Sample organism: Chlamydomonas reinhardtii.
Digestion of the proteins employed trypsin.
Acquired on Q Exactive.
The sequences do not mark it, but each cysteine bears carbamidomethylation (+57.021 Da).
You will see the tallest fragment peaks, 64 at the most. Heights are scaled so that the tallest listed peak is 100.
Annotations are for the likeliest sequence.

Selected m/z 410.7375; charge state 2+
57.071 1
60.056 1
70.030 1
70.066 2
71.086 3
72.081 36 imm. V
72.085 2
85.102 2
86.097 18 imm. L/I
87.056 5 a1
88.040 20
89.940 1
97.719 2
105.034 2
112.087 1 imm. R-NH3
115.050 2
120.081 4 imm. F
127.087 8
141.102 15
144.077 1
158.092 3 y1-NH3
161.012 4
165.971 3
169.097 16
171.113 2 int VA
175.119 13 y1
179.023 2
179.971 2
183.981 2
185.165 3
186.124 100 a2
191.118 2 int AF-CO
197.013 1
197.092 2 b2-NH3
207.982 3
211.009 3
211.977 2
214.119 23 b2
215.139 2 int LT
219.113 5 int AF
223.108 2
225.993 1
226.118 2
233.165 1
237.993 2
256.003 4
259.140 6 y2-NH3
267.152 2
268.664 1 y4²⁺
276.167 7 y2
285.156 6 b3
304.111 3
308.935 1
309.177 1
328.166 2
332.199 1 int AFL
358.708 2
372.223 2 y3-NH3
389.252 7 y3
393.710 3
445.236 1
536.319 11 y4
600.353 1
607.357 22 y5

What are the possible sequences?
1) NVAFLTR, 99%

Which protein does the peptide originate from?
Small ribosomal subunit protein bS18c (CHLRE_09g388282v5, A0A2K3DDW6), residues 249 to 255.

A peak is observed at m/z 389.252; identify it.
m/z 389.252 is labelled y3, which refers to the last 3 residues (LTR), charge 1+.

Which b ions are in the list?
b2 and b3.